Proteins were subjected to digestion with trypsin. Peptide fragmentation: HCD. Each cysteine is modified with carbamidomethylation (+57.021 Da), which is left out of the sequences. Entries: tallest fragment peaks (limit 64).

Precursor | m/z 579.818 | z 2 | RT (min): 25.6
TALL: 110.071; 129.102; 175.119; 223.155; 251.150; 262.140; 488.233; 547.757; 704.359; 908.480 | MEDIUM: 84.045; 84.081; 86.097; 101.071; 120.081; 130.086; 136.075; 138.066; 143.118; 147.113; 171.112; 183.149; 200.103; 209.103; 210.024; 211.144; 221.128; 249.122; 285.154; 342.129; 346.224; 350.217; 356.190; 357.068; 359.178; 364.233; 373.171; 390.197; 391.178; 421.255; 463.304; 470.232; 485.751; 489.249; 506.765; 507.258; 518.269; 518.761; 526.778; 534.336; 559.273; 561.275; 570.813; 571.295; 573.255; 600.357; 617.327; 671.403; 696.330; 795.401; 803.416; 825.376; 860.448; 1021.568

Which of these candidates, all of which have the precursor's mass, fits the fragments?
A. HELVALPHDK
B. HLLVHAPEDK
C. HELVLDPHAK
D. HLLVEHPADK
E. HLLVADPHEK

B
Per candidate, the matched b and y ions number 4 for A, 15 for B, 3 for C, 10 for D and 10 for E.

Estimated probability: 99%
Identified fragments:
b_2 251.150
Imm-H 110.071
a_2 223.155
y_4 488.233
y_8 908.480
y_2 262.140
y_1-H2O 129.102
b_3-H2O 346.224
y_1 147.113
y_5 559.273
y_6 696.330
Imm-K-NH3 84.081
b_3 364.233
Imm-L/I 86.097
b_6 671.403
y_1-NH3 130.086
b_4 463.304
y_3 391.178
precursor-H2O^2 570.813
y_7 795.401
int. LVHA 421.255
y_9 1021.568
y_4-H2O 470.232
b_9^2 506.765
Imm-E-H2O 84.045
precursor-NH3^2 571.295
b_5 600.357
int. PED 342.129
y_3-H2O 373.171
int. HA 209.103
int. LVH 350.217